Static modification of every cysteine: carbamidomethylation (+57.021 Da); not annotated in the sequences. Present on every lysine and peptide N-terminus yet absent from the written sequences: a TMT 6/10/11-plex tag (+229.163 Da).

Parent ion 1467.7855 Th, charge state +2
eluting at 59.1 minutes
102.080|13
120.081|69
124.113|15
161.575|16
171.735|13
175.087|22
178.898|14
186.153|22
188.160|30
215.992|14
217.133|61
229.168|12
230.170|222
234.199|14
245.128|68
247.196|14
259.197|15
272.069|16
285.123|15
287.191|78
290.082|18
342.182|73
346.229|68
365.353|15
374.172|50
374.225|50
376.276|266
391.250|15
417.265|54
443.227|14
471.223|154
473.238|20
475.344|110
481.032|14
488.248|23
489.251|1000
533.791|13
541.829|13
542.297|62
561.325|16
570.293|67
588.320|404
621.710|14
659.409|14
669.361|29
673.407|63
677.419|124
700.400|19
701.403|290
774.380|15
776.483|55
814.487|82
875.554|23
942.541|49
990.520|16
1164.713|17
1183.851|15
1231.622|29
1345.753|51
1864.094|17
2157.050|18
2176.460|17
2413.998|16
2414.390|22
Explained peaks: 120.081 imm F; 217.133 PF-CO internal; 230.170 whole tag; 245.128 PF internal; 259.197 a1; 272.069 CE-H2O internal; 287.191 b1; 290.082 CE internal; 342.182 PPF internal; 346.229 a2; 374.172 PFE internal; 374.225 b2; 376.276 y1; 443.227 TPPF internal; 471.223 PPFE internal; 473.238 PFEV internal; 475.344 y2; 489.251 b3; 570.293 PPFEV internal; 588.320 b4; 659.409 y3-H2O; 669.361 PPFEVV internal; 673.407 a5; 677.419 y3; 701.403 b5; 774.380 PFEVVW[Oxidation] internal; 776.483 y4; 814.487 b6; 875.554 y5; 942.541 b7; 1231.622 b9
Putative peptide: GSDVILQCEISGTPPFEVVW[Oxidation]VK [0.90]
Molecular formula: C128[13C]8H214N28[15N]2O39S
Precursor error: -1.7 ppm
Explained intensity: 84%
Bond coverage: 13 of 21
Precursor neutral mass: 2933.556 Da

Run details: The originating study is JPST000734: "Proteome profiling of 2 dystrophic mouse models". Species of origin: Mus musculus. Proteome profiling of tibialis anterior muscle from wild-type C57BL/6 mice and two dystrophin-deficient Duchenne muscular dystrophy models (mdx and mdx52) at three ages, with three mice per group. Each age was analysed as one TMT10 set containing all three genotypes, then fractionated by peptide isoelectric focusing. Experimental condition: strain: C57BL/6 background; material: tibialis anterior muscle; health: mixed: healthy and Duchenne muscular dystrophy models; time: 80 weeks of age; multiplexed genotypes: wild type, mdx, mdx52 (3 mice each); fraction: IEF fraction 26. Peptides were generated by digestion with trypsin. Peptides were fragmented with HCD and the spectra were recorded on Q Exactive.